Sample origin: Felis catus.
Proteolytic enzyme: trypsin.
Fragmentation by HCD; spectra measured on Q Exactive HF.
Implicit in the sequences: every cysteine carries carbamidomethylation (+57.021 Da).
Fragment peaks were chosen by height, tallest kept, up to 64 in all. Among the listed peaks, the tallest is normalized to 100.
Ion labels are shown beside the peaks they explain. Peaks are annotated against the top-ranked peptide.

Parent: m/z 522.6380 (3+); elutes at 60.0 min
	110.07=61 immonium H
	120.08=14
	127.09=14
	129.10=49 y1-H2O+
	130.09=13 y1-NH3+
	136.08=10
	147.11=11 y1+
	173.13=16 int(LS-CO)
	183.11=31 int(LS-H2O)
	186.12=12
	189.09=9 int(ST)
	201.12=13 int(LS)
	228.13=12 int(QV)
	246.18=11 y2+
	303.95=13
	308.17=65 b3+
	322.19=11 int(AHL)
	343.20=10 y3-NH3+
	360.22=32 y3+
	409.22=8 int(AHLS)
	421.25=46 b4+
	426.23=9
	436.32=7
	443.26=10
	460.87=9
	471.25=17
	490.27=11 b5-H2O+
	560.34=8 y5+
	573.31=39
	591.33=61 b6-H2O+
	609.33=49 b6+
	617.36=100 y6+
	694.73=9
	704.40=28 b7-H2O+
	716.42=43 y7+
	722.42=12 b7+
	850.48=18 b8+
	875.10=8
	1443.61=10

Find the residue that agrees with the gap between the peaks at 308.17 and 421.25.
Difference 113.08, in line with leucine or isoleucine (L/I) (residue mass 113.08).

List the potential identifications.
VAHLSTLQVGSLNVK
Confidence: confident
Other candidates: none

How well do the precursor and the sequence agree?
The calculated value is m/z 522.6385, and the resulting error is -1.0 ppm.